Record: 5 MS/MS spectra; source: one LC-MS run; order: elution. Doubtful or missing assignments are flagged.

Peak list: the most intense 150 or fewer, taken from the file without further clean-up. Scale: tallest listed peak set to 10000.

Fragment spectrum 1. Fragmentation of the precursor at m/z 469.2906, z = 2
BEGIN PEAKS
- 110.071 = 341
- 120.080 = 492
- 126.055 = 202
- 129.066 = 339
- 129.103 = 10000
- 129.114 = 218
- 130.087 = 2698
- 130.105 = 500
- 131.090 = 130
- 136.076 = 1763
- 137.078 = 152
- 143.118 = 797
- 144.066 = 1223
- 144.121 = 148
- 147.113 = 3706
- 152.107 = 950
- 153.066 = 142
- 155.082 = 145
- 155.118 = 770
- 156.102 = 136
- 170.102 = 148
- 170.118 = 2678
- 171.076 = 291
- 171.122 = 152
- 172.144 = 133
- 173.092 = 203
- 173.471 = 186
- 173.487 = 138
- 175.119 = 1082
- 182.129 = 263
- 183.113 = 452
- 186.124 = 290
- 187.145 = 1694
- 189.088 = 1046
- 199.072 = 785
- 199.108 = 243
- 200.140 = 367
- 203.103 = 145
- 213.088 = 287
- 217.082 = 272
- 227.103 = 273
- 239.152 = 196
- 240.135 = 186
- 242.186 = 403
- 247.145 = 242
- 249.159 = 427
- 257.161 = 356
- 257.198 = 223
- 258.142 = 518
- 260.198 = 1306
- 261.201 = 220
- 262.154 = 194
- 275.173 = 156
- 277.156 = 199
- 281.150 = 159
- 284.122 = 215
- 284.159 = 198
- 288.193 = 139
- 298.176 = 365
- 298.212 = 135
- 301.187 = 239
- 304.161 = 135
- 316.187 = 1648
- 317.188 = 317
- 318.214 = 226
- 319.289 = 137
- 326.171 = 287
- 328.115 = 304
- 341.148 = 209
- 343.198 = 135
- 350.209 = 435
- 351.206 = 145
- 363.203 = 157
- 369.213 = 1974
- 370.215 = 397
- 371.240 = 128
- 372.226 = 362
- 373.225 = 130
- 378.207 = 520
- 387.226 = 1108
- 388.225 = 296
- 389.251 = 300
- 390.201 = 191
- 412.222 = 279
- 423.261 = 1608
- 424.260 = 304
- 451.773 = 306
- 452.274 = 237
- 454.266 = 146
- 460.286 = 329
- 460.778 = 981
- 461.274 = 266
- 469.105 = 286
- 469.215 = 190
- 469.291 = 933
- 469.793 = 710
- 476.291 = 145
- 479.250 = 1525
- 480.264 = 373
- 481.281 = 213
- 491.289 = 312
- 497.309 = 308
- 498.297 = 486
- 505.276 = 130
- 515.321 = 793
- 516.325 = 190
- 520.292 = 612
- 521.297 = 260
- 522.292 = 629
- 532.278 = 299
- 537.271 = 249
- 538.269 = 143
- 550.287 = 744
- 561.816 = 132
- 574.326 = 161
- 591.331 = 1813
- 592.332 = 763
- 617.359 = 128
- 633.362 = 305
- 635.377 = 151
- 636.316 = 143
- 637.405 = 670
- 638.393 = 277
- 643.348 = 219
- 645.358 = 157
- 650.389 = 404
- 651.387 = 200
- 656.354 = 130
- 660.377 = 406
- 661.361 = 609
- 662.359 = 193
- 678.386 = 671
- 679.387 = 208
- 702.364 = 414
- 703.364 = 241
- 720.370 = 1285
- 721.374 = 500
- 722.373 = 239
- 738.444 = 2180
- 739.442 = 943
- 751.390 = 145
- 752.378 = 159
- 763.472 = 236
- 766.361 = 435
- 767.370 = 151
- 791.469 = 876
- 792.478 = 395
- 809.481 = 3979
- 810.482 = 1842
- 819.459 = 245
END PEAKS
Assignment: KATK(hib)YLK, probability 0.90
Fragment matches: 129.103 y1-H2O | 809.481 y6 | 147.113 y1 | 130.087 y1-NH3 | 738.444 y5 | 369.213 ATK(hib)-H2O internal | 810.482 y6 iso1 | 136.076 Imm-Y | 423.261 y3 | 479.250 TK(hib)Y internal | 260.198 y2 | 387.226 ATK(hib) internal | 460.778 precursor-NH3²⁺ | 739.442 y5 iso1 | 469.291 precursor²⁺ | 791.469 b6 | 515.321 b4 | 592.332 TK(hib)YL internal | 550.287 ATK(hib)Y internal | 469.793 precursor²⁺ iso1 | 678.386 b5 | 661.361 b5-NH3 | 130.105 y1-H2O iso1 | 498.297 b4-NH3 | 183.113 b2-NH3 | 249.159 b4-H2O²⁺ | 660.377 b5-H2O | 650.389 a5 | 242.186 y2-H2O | 370.215 ATK(hib)-H2O internal iso1 | 792.478 b6 iso1 | 200.140 b2 | 460.286 precursor-H2O²⁺ | 491.289 K(hib)YL internal | 497.309 b4-H2O | 424.260 y3 iso1 | 182.129 b2-H2O | 301.187 b3 | 763.472 a6 | 261.201 y2 iso1 | 679.387 b5 iso1 | 651.387 a5 iso1 | 284.159 b3-NH3 | 662.359 b5-NH3 iso1 | 516.325 b4 iso1 | 137.078 Imm-Y iso1 | 172.144 a2 | 131.090 y1-NH3 iso1

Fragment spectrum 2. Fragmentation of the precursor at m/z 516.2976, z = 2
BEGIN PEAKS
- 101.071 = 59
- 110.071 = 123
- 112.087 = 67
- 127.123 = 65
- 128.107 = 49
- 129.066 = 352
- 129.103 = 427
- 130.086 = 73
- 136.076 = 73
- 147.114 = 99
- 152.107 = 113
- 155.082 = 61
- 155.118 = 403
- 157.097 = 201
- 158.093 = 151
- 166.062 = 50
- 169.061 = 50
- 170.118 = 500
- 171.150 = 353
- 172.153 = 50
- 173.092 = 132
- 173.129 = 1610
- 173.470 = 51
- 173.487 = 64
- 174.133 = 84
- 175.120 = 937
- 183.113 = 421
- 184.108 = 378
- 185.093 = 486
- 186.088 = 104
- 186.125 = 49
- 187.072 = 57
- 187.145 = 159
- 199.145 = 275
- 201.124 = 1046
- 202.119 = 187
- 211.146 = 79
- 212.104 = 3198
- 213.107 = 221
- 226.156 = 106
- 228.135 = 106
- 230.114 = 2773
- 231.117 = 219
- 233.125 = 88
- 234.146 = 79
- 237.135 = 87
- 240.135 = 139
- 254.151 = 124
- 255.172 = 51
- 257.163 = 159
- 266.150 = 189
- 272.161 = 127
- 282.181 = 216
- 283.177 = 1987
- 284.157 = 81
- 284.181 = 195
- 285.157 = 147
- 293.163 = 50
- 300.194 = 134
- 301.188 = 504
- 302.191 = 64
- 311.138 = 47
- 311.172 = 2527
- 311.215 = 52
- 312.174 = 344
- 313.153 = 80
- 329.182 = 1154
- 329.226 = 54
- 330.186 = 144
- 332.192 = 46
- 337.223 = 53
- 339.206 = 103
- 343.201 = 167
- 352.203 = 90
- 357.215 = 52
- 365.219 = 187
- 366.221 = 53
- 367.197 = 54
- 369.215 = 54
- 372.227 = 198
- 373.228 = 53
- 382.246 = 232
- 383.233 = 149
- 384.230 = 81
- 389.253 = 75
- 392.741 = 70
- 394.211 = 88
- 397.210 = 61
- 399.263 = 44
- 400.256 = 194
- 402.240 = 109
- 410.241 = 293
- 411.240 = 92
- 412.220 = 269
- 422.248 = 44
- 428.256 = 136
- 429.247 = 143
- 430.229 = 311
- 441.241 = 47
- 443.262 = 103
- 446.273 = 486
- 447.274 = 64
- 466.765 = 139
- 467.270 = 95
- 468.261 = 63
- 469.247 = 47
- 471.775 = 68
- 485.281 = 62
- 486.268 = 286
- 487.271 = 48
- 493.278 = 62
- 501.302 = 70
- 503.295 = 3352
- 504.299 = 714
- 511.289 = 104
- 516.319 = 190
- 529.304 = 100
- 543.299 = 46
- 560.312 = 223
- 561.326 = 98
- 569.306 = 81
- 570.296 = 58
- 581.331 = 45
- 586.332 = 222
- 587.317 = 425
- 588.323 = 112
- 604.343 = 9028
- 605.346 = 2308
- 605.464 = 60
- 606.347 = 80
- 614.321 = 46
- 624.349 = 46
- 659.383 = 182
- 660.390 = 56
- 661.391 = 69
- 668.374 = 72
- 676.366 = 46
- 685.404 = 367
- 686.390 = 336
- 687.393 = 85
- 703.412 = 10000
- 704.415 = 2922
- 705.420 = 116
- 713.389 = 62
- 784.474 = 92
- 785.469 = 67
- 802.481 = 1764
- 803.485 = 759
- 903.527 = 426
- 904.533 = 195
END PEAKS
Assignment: GATVVTGGK(hib)R, probability 0.90
Fragment matches: 703.412 y6 | 604.343 y5 | 503.295 y4 | 212.104 b3-H2O | 704.415 y6 iso1 | 230.114 b3 | 311.172 b4-H2O | 605.346 y5 iso1 | 802.481 y7 | 173.129 TV-CO internal | 329.182 b4 | 201.124 TV internal | 175.120 y1 | 803.485 y7 iso1 | 504.299 y4 iso1 | 301.188 a4 | 446.273 y3 | 903.527 y8 | 587.317 y5-NH3 | 183.113 TV-H2O internal | 685.404 y6-H2O | 171.150 VV-CO internal | 129.066 b2 | 312.174 b4-H2O iso1 | 686.390 y6-NH3 | 430.229 TGGK(hib) internal | 410.241 b5-H2O | 486.268 y4-NH3 | 199.145 VV internal | 586.332 y5-H2O | 213.107 b3-H2O iso1 | 231.117 b3 iso1 | 282.181 TVV-H2O internal | 372.227 y2-NH3 | 904.533 y8 iso1 | 400.256 a5 | 202.119 a3 | 343.201 y6-H2O²⁺ | 158.093 y1-NH3 | 330.186 b4 iso1 | 428.256 b5 | 300.194 TVV internal | 173.092 AT internal | 272.161 GK(hib) internal | 705.420 y6 iso2 | 588.323 y5-NH3 iso1 | 511.289 b6-H2O | 443.262 y8-H2O²⁺ | 529.304 b6 | 784.474 y7-H2O | 687.393 y6-NH3 iso1 | 174.133 TV-CO internal iso1 | 606.347 y5 iso2 | 389.253 y2 | 392.741 y7-H2O²⁺ | 501.302 a6 | 112.087 Imm-R-NH3 | 302.191 a4 iso1 | 447.274 y3 iso1 | 155.082 AT-H2O internal | 101.071 a2 | 373.228 y2-NH3 iso1 | 357.215 VVTG internal | 172.153 VV-CO internal iso1 | 487.271 y4-NH3 iso1

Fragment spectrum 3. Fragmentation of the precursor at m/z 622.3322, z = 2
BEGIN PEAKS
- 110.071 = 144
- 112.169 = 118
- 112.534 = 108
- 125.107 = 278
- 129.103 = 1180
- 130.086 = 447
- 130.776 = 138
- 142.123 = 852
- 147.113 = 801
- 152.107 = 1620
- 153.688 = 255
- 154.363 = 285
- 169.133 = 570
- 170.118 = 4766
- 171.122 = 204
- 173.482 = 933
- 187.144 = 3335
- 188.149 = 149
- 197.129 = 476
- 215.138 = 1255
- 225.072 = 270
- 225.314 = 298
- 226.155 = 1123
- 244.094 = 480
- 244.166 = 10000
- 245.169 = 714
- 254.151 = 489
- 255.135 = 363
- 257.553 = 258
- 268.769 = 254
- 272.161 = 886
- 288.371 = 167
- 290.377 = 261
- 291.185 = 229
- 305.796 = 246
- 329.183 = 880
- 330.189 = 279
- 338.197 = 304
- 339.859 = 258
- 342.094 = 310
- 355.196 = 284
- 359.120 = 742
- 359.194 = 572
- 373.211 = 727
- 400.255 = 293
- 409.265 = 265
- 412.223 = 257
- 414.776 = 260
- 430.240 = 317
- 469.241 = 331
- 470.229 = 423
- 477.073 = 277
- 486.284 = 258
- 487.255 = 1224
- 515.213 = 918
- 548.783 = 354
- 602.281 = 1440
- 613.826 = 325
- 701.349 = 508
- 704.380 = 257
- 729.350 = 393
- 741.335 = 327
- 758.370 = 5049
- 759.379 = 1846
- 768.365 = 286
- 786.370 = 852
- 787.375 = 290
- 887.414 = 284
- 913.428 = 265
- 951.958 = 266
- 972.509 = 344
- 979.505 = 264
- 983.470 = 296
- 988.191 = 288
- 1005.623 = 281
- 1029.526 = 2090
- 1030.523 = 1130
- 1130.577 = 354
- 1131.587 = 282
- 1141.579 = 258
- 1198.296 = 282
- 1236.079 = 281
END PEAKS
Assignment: LTGK(hib)GVDQDPK, probability 0.90
Fragment matches: 244.166 y2 | 758.370 y7 | 187.144 a2 | 1029.526 y9 | 759.379 y7 iso1 | 602.281 y5 | 215.138 b2 | 487.255 y4 | 129.103 y1-H2O | 1030.523 y9 iso1 | 226.155 y2-H2O | 272.161 b3 | 329.183 GK(hib)G internal | 147.113 y1 | 359.120 DQD internal | 373.211 TGK(hib) internal | 245.169 y2 iso1 | 359.194 y3 | 701.349 y6 | 254.151 b3-H2O | 244.094 DQ internal | 197.129 b2-H2O | 130.086 y1-NH3 | 470.229 y4-NH3 | 1130.577 y10 | 972.509 y8 | 469.241 y4-H2O | 983.470 b9-NH3 | 355.196 TGK(hib)-H2O internal | 1131.587 y10 iso1 | 330.189 GK(hib)G internal iso1 | 188.149 a2 iso1

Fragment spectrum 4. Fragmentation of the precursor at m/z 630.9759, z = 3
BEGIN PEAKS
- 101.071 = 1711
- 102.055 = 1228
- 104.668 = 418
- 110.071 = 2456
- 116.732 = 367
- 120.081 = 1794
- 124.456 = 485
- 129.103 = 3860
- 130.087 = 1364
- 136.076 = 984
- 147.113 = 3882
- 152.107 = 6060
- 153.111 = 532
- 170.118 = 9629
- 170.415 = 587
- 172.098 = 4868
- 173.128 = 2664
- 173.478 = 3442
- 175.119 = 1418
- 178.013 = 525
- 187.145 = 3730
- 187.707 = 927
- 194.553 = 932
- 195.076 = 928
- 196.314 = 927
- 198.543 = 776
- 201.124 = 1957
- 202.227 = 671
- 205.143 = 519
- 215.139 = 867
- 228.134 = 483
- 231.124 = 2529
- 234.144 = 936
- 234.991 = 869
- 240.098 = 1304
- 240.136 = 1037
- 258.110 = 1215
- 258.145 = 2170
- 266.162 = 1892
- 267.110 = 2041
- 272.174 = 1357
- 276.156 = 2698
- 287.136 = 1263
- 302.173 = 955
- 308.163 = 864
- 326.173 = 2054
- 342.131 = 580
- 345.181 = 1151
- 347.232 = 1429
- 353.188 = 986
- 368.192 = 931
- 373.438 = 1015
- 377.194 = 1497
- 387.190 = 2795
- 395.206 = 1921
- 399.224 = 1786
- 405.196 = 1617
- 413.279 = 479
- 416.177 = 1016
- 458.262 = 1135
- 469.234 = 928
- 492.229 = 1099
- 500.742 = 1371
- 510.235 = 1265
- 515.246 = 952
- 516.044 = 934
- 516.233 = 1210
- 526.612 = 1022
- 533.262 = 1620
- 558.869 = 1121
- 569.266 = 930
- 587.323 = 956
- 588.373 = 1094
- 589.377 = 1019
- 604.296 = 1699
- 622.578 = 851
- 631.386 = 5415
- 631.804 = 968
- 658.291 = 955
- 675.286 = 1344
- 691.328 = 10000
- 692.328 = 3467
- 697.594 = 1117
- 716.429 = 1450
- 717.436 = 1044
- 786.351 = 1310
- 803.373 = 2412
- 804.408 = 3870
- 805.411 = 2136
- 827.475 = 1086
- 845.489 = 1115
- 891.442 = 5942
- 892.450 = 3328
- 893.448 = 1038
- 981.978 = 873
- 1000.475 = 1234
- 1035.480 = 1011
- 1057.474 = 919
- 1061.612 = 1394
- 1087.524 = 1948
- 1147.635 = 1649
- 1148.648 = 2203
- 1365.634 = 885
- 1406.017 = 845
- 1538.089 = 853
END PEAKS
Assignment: K(lac)GVTTGTSSAPQPSM(ox)PEK, probability 0.40; or something else, probability 0.60
Fragment matches: 891.442 b9 | 147.113 y1 | 804.408 b8 | 129.103 y1-H2O | 892.450 b9 iso1 | 276.156 y2 | 173.128 a1 | 258.145 b2 | 805.411 b8 iso1 | 101.071 Imm-Q | 500.742 y9²⁺ | 130.087 y1-NH3 | 1000.475 y9 | 102.055 Imm-E | 458.262 b4 | 492.229 y9-NH3²⁺ | 893.448 b9 iso2 | 240.136 b2-H2O | 658.291 y13-NH3²⁺

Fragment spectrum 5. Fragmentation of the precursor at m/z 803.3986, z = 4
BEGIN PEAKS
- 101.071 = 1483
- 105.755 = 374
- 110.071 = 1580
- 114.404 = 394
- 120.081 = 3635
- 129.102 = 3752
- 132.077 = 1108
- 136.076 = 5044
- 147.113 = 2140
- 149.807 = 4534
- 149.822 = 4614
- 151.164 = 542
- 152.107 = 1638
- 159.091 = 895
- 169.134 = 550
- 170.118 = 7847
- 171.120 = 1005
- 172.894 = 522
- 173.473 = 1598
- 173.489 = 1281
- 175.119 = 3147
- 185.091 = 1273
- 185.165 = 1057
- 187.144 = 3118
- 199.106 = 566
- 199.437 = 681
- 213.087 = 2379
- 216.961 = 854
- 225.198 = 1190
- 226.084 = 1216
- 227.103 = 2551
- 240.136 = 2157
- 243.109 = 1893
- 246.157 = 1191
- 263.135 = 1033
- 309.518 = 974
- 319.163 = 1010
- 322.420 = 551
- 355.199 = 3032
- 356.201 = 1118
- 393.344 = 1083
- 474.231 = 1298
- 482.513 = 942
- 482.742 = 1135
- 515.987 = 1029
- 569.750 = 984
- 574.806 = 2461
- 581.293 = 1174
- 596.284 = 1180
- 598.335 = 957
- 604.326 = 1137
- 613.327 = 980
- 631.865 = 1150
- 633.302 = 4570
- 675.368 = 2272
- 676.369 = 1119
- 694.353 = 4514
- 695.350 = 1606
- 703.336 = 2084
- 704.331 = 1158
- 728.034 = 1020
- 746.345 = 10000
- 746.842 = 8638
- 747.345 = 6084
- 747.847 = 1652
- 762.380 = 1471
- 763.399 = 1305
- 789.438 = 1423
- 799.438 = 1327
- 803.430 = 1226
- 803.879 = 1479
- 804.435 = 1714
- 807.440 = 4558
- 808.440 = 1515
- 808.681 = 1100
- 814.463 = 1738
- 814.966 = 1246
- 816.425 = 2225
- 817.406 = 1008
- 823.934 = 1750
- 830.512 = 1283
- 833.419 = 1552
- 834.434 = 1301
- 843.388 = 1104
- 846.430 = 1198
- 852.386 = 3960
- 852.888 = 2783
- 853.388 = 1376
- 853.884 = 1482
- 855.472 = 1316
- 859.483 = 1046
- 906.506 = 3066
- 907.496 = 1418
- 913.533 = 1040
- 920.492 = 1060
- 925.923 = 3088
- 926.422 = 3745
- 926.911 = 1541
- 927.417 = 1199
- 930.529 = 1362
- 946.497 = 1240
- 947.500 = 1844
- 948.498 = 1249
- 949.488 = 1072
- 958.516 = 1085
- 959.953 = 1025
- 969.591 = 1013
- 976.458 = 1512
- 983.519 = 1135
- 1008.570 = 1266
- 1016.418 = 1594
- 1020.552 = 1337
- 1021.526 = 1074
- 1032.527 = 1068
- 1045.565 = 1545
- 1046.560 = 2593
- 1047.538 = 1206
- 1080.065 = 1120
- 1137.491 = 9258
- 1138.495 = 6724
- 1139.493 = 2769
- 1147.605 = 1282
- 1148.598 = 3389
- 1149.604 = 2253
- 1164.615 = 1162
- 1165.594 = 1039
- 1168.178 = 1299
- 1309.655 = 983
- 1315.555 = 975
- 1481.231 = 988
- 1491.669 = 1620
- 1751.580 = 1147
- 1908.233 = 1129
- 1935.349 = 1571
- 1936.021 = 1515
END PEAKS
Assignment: IDTHNIIVNQLVFPDPEKPC(cam)K(hib)MC(cam)EAR, probability 0.35; or something else, probability 0.65
Fragment matches: 746.345 y11²⁺ | 1137.491 y8 | 746.842 y11²⁺ iso1 | 1138.495 y8 iso1 | 747.345 y11²⁺ iso2 | 633.302 y9²⁺ | 807.440 b7 | 694.353 b6 | 852.386 y13²⁺ | 926.422 y14²⁺ iso1 | 120.081 Imm-F | 1148.598 b10 | 175.119 y1 | 925.923 y14²⁺ | 906.506 b8 | 355.199 PEK internal | 852.888 y13²⁺ iso1 | 1139.493 y8 iso2 | 574.806 b10²⁺ | 1149.604 b10 iso1 | 747.847 y11²⁺ iso3 | 1491.669 y11 | 695.350 b6 iso1 | 110.071 Imm-H | 808.440 b7 iso1 | 101.071 Imm-Q | 853.884 y13²⁺ iso3 | 789.438 b7-H2O | 853.388 y13²⁺ iso2 | 1020.552 b9 | 246.157 y2 | 356.201 PEK internal iso1 | 843.388 y13-H2O²⁺

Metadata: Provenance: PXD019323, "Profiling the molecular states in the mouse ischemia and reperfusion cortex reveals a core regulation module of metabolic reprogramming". The sample was prepared from Mus musculus. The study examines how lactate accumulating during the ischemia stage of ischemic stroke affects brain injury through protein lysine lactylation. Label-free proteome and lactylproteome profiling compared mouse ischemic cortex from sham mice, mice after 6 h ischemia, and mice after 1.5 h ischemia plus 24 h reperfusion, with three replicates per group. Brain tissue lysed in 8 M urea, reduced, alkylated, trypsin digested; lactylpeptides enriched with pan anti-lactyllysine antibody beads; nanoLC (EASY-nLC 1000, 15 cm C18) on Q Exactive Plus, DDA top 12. Digestion protease: trypsin. Fragmentation was carried out by HCD, with Q Exactive Plus as the instrument.